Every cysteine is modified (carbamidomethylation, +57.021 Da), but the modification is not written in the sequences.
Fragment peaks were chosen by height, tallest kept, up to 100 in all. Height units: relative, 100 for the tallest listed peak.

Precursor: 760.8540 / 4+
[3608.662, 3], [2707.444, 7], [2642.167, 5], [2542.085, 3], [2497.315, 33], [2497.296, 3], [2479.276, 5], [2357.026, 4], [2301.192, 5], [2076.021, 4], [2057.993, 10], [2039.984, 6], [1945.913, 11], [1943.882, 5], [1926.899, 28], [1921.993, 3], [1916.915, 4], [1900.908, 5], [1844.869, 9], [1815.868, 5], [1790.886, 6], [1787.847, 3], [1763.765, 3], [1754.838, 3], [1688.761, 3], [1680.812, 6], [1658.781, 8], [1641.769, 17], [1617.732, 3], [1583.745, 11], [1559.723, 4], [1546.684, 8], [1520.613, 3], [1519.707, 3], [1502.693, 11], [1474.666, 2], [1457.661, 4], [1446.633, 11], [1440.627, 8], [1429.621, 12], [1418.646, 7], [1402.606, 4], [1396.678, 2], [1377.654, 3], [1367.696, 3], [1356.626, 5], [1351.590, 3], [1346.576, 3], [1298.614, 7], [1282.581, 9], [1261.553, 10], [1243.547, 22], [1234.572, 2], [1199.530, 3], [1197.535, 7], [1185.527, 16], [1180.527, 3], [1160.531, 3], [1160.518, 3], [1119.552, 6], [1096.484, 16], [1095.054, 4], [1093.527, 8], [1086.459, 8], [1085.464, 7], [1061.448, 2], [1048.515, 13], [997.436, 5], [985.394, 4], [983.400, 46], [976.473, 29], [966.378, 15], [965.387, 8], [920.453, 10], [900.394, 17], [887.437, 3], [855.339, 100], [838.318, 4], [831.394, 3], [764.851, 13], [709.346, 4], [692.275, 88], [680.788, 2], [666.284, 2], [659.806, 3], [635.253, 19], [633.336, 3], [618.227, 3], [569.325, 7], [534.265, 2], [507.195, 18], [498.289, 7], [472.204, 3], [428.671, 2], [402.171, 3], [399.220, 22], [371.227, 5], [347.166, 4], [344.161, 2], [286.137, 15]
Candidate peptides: {"ADVIVADPHLQHGDDPYTLQYGQCGDR": "almost certain, 99%"}
Modified residues: only the fixed ones
Molecular formula: C130H194N38O45S
Precursor error: +2.9 ppm
Matched intensity: 51%
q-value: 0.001
Stretches of unproven order: A1-V3, P8-D15, G25-R27
Fragment ions:
- b3, 286.137
- y3, 347.166
- a4, 371.227
- b4, 399.220
- b5, 498.289
- y4, 507.195
- b6, 569.325
- y5-NH3, 618.227
- y5, 635.253
- y11(2+), 680.788
- y6, 692.275
- y7-NH3, 838.318
- y7, 855.339
- y8-H2O, 965.387
- y8-NH3, 966.378
- y8, 983.400
- b20(2+), 1093.527
- y9, 1096.484
- y10, 1197.535
- y25-H2O(2+), 1418.646
- y12-NH3, 1440.627
- y12, 1457.661
- b15, 1583.745
- b16, 1680.812
- b18-H2O, 1926.899
- b19-H2O, 2039.984
- b19, 2057.993
- y20, 2357.026
- y23, 2642.167

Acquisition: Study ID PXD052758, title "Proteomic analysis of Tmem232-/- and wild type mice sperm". The analysed material came from Mus musculus. The sample: material: sperm from caudal epididymis; time: 8 weeks old; multiplexed genotypes: Tmem232 knockout and wild type. The protease used was trypsin. Instrument | timsTOF Pro. Fragment peaks have been charge-reduced to 1+ wherever their charge could be determined.